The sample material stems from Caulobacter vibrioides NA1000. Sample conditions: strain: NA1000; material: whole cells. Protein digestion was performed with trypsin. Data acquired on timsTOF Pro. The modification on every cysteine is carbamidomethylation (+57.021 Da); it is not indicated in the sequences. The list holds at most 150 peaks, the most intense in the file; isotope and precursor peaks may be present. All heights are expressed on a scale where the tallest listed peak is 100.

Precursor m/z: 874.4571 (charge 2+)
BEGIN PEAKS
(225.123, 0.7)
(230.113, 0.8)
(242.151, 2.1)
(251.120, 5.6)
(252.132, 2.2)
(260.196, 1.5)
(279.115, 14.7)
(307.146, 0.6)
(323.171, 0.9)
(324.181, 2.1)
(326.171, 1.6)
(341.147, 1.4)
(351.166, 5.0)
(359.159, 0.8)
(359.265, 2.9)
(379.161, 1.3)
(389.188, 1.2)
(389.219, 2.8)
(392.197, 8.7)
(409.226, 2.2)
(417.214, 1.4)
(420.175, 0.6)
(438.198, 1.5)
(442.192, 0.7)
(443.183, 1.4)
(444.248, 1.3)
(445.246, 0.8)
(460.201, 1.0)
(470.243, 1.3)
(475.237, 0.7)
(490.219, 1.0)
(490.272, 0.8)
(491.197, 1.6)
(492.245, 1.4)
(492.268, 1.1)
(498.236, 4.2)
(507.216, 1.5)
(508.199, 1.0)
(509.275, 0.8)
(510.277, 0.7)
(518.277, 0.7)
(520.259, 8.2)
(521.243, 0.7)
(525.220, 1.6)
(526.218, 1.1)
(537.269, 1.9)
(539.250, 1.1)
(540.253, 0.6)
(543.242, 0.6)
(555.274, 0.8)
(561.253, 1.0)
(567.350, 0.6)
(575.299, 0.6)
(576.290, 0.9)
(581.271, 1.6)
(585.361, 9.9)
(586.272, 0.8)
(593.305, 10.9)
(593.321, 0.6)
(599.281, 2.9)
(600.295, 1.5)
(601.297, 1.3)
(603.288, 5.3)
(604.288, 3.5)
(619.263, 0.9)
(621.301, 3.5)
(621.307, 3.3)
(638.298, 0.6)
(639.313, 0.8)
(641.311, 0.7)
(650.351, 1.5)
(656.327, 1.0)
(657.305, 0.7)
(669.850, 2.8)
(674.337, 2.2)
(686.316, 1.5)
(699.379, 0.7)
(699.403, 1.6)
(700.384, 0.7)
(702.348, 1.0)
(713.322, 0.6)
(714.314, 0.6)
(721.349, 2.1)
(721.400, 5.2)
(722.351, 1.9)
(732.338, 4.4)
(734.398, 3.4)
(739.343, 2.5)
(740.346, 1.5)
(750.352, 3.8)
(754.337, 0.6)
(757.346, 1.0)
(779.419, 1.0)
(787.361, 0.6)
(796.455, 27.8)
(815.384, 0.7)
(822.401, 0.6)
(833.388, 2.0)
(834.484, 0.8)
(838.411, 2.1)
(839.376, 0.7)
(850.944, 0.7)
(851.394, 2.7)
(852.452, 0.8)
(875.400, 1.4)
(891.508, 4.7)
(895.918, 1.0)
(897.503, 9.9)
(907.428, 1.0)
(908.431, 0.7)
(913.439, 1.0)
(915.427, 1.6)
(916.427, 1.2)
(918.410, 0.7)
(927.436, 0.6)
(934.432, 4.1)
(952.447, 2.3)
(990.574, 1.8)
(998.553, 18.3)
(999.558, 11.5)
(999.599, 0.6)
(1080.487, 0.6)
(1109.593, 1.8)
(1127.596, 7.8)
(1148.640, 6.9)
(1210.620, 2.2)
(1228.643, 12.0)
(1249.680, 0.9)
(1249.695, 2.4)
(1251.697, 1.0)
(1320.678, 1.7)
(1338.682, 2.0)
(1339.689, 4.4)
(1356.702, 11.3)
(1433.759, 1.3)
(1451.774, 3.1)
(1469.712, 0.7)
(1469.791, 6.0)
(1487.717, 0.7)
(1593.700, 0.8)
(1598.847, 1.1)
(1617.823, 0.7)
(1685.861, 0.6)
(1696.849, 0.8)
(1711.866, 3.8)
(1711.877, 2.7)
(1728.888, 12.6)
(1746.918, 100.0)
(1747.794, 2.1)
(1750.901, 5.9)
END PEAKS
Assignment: MFIQTETTPNPEVLK
Posterior probability: 90%
Modifications: none
Precursor error: +7.7 ppm
Bonds covered: 11 of 14
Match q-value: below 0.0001
Protein's organism: Caulobacter vibrioides
Stretches of unproven order: M1-F2, P11-E12, L14-K15
Ion assignments:
  796.455 y7
  998.553 y9
  279.115 b2
  1228.643 y11
  999.558 y9 isotope
  1356.702 y12
  897.503 y8
  585.361 y5
  392.197 b3
  520.259 b4
  1127.596 y10
  1469.791 y13
  251.120 a2
  732.338 b6-H2O
  934.432 b8-H2O
  750.352 b6
  621.307 b5
  1451.774 y13-H2O
  359.265 y3
  669.850 y12-H2O++
  389.219 int FIQ
  851.394 b7
  952.447 b8
  1210.620 y11-H2O
  242.151 int IQ
  1338.682 y12-H2O
  833.388 b7-H2O
  722.351 a6
  537.269 int PNPEV
  1109.593 y10-H2O
  326.171 int PEV
  699.403 y6
  650.351 int PNPEVL
  438.198 int PNPE
  260.196 y2
  341.147 int NPE
  1598.847 y14-H2O
  492.268 a4
  460.201 int QTET
  359.159 int QTE
  230.113 int QT
  567.350 y5-H2O